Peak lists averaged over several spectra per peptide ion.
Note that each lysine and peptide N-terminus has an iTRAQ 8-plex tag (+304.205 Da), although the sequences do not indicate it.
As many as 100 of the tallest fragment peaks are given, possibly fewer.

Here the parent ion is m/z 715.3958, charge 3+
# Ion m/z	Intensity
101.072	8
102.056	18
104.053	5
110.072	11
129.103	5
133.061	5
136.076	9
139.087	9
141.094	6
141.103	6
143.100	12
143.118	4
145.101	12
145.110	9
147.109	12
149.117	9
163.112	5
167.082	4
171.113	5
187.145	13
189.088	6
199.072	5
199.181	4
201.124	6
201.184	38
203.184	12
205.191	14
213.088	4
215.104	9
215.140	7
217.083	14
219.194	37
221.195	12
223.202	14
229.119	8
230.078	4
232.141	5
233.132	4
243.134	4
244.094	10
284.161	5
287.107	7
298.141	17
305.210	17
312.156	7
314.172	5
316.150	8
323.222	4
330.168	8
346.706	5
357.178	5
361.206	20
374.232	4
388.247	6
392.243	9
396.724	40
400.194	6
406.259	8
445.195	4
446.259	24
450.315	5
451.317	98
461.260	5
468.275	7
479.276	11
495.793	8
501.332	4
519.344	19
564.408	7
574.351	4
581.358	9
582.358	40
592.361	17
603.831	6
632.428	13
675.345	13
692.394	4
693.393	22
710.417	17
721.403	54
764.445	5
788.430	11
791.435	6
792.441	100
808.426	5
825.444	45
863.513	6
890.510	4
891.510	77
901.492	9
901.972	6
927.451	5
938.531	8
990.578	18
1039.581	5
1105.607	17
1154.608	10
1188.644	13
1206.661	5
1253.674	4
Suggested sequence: SSLEAVVDTLDQMK, 99%
PTMs: only the fixed ones; Formula: C78[13C]14H158N22[15N]2O31S; Explained intensity: 60%; Order not shown by the fragments: none
Ions assigned:
  101.072 Imm-Q
  102.056 Imm-E
  104.053 Imm-M
  143.118 int AV-CO
  171.113 int AV
  187.145 int TL-CO
  189.088 int DT-CO
  199.072 int DT-H2O
  201.124 int SL
  215.104 int VD
  215.140 int TL
  217.083 int DT
  229.119 int LD
  243.134 int LE
  244.094 int DQ
  298.141 int VDT-H2O
  305.210 tag ion
  312.156 int SLE-H2O
  314.172 int LEA
  316.150 int VDT
  330.168 int SLE
  357.178 int LDQ
  392.243 b1
  445.195 int DTLD
  451.317 y1
  479.276 b2
  574.351 b3-H2O
  582.358 y2
  592.361 b3
  693.393 y3-NH3
  710.417 y3
  721.403 b4
  764.445 a5
  792.441 b5
  808.426 y4-NH3
  825.444 y4
  863.513 a6
  891.510 b6
  938.531 y5
  990.578 b7
  1039.581 y6
  1105.607 b8
  1154.608 y7
  1188.644 b9-H2O
  1206.661 b9
  1253.674 y8

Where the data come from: Taxon: Escherichia coli. The fragments were produced by HCD.